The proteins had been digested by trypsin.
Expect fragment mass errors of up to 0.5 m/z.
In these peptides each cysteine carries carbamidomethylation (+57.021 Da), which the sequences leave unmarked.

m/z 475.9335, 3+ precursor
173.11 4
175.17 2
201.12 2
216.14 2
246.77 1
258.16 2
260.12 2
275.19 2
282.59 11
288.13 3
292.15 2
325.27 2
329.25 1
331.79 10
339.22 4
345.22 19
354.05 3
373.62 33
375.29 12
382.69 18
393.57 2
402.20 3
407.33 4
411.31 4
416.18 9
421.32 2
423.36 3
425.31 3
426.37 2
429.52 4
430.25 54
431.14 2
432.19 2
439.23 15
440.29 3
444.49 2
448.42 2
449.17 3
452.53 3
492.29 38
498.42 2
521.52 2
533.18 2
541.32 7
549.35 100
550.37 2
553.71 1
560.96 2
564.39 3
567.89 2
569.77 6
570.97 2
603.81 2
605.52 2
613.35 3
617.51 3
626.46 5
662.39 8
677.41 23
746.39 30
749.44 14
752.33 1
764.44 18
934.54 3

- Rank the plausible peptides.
    HTDLPISIGFGIR (very strong)

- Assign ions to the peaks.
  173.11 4 y3^2
175.17 2 n/a
201.12 2 n/a
216.14 2 n/a
246.77 1 n/a
258.16 2 n/a
260.12 2 n/a
275.19 2 n/a
282.59 11 b5^2
288.13 3 y2
292.15 2 n/a
325.27 2 n/a
329.25 1 n/a
331.79 10 y6^2
339.22 4 b6^2
345.22 19 y3
354.05 3 b3
373.62 33 b7-H2O^2
375.29 12 y7^2
382.69 18 b7^2
393.57 2 n/a
402.20 3 n/a
407.33 4 n/a
411.31 4 n/a
416.18 9 n/a
421.32 2 n/a
423.36 3 n/a
425.31 3 n/a
426.37 2 n/a
429.52 4 n/a
430.25 54 b8-H2O^2
431.14 2 n/a
432.19 2 n/a
439.23 15 b8^2 or a4
440.29 3 n/a
444.49 2 n/a
448.42 2 n/a
449.17 3 b4-H2O
452.53 3 n/a
492.29 38 y4
498.42 2 n/a
521.52 2 n/a
533.18 2 n/a
541.32 7 b10^2
549.35 100 y5
550.37 2 y5 iso1
553.71 1 n/a
560.96 2 n/a
564.39 3 b5
567.89 2 n/a
569.77 6 b11^2
570.97 2 n/a
603.81 2 n/a
605.52 2 n/a
613.35 3 n/a
617.51 3 n/a
626.46 5 b12^2
662.39 8 y6
677.41 23 b6
746.39 30 b7-H2O
749.44 14 y7
752.33 1 n/a
764.44 18 b7
934.54 3 b9

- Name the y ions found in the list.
  y2, y3, y4, y5, y6 and y7.

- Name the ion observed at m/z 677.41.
  For m/z 677.41, the assignment is b6: the first 6 residues (HTDLPI), charge 1+.

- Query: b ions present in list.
  b3, b5, b6, b7, b9, b10, b11 and b12.